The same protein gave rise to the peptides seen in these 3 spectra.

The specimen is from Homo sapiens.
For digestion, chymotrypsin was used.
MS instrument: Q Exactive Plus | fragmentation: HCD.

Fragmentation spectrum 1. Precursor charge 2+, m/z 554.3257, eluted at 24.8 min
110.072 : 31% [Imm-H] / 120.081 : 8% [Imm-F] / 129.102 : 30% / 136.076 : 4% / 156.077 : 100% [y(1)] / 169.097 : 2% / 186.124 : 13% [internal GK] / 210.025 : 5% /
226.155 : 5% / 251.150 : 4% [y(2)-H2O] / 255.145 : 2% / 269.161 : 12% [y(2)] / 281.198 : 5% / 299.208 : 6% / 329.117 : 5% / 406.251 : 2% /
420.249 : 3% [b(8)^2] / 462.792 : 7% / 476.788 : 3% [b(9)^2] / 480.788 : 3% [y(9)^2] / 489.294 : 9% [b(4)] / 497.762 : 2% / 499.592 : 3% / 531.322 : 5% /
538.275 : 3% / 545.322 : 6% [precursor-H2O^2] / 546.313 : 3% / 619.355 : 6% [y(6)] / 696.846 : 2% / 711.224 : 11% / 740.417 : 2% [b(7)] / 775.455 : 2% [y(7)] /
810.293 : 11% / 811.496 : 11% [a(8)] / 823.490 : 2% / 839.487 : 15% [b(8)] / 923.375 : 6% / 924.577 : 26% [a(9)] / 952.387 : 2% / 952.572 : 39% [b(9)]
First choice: FGKRPPGVLH
Certainty: 99%

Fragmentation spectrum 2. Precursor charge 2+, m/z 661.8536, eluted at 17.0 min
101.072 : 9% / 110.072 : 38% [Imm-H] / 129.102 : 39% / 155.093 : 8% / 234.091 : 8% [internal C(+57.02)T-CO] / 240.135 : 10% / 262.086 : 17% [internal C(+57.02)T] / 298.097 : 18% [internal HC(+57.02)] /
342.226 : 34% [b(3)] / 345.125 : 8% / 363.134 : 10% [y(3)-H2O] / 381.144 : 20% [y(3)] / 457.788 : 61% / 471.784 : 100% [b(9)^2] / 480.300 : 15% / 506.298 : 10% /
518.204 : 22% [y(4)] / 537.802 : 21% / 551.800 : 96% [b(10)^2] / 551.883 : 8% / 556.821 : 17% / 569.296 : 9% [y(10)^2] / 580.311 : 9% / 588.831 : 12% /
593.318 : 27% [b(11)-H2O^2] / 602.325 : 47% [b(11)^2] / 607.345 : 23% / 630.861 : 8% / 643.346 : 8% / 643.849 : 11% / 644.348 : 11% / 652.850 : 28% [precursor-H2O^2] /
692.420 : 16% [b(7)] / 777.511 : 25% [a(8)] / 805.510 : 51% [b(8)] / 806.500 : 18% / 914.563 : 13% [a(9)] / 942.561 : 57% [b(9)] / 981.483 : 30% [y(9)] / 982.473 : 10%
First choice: GKRPPGVLHC(+57.02)TT
Certainty: 99%

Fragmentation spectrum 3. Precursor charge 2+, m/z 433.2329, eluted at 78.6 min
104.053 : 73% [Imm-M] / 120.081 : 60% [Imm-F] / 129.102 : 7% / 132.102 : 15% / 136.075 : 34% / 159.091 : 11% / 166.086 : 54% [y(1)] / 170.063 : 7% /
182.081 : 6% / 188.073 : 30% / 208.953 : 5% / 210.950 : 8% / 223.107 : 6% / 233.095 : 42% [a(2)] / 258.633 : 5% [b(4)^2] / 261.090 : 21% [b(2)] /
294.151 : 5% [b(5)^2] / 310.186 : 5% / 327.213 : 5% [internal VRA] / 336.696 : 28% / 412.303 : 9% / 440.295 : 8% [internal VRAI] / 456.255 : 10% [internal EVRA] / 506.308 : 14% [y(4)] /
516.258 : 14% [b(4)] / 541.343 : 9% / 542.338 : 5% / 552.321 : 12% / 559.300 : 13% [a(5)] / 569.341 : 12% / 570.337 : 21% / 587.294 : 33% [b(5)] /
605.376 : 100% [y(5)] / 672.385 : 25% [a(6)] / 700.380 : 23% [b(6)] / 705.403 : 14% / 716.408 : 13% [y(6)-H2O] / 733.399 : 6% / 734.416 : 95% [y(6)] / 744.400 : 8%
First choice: MEVRAIF
Certainty: 99%

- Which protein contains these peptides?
  2',3'-cyclic-nucleotide 3'-phosphodiesterase (CNP, P09543).

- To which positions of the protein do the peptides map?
  FGKRPPGVLH (242-251), GKRPPGVLHCTT (243-254), MEVRAIF (388-394).

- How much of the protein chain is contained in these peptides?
  20 out of 421 residues (5%).